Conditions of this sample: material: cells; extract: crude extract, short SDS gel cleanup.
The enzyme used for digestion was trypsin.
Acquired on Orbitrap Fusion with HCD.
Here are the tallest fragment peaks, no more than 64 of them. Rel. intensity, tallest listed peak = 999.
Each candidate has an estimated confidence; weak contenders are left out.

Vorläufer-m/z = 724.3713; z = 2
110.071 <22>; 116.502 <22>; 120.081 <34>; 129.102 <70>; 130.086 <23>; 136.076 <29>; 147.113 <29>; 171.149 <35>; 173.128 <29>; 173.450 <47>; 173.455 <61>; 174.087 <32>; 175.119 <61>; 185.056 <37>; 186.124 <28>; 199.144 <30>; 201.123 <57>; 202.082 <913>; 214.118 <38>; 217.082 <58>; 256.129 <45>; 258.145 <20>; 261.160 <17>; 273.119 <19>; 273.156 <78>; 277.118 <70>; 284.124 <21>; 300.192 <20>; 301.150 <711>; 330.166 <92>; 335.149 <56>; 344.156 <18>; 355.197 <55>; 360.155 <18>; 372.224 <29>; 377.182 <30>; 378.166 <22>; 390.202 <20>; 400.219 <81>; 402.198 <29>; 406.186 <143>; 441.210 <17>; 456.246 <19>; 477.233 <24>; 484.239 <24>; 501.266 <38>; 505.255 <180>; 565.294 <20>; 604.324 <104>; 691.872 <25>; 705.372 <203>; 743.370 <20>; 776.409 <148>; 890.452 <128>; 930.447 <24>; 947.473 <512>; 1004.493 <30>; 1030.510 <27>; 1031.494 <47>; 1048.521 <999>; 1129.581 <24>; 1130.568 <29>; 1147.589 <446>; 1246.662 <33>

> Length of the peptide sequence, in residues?
A total of 14 residues.

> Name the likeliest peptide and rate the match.
SNVVTGNATVVAC(cam)R
Probability correct: 0.99
Other candidates: none close

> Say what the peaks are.
int VV-CO 171.149, int VT-CO 173.128, a2 174.087, y1 175.119, b2-NH3 185.056, int NV-CO 186.124, int VV 199.144, int VT 201.123, b2 202.082, int NV 214.118, int VTG 258.145, int TGN 273.119, a3 273.156, b3-NH3 284.124, int VVT 300.192, b3 301.150, y2 335.149, int TGNA 344.156, a4 372.224, b4 400.219, y3 406.186, b5-NH3 484.239, b5 501.266, y4 505.255, y11-H2O^2+ 565.294, y5 604.324, y6 705.372, b8 743.370, y7 776.409, y8 890.452, y9-NH3 930.447, y9 947.473, y10-H2O 1030.510, y10-NH3 1031.494, y10 1048.521, y11-H2O 1129.581, y11-NH3 1130.568, y11 1147.589, y12 1246.662

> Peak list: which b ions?
b2, b3, b4, b5 and b8.

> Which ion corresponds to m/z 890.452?
m/z: 890.452 | Ion: y8 | Description: the last 8 residues (NATVVACR), charge 1+

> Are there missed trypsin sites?
No missed sites.